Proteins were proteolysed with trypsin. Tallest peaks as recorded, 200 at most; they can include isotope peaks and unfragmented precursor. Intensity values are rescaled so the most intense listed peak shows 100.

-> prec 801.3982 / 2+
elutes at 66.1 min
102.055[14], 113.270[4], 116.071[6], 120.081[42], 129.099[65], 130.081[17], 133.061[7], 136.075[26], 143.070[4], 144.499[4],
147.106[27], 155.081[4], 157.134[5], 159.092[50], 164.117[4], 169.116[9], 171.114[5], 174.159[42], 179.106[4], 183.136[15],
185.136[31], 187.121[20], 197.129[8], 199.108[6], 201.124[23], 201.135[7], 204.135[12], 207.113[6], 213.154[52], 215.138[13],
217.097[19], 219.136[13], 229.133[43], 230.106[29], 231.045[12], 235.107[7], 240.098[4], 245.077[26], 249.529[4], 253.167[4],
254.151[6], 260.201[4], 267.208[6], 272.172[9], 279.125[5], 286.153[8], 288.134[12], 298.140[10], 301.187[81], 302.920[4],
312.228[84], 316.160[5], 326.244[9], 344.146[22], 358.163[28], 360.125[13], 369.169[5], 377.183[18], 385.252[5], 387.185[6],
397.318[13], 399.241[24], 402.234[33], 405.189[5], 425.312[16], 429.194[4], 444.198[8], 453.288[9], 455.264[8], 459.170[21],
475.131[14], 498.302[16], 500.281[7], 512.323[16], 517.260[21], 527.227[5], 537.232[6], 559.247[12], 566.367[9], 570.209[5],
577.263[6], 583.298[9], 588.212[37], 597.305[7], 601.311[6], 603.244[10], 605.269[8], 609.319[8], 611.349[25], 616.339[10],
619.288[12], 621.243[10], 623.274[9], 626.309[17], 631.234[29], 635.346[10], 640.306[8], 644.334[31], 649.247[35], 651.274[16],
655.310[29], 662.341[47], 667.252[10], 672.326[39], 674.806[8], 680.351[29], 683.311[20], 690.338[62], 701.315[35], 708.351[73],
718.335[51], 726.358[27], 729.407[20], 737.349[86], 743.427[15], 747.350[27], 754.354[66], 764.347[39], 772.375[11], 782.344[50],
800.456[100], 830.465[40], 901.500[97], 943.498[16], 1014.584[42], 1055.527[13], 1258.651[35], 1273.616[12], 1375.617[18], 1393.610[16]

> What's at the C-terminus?
Lysine, i.e. K.

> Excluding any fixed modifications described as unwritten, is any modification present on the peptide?
No, nothing to report.

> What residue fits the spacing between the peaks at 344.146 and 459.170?
The match is aspartate (D): gap 115.024, residue mass 115.027.

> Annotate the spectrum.
Imm-E 102.055, y2 204.135, y3 301.187, b3 344.146, y4 402.234, b4 459.170, y5 517.260, b5-H2O 570.209, b5 588.212, y7 743.427, y8 830.465, y9 901.500, y10 1014.584, y12 1258.651

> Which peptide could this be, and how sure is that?
DDIDEIASLIDTPGK - 0.99

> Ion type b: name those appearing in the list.
b3, b4 and b5.

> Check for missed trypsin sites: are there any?
No missed sites.

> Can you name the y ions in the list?
y2, y3, y4, y5, y7, y8, y9, y10 and y12.

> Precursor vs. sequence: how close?
Referenced to the computed m/z of 801.3989, the error is -0.8 ppm.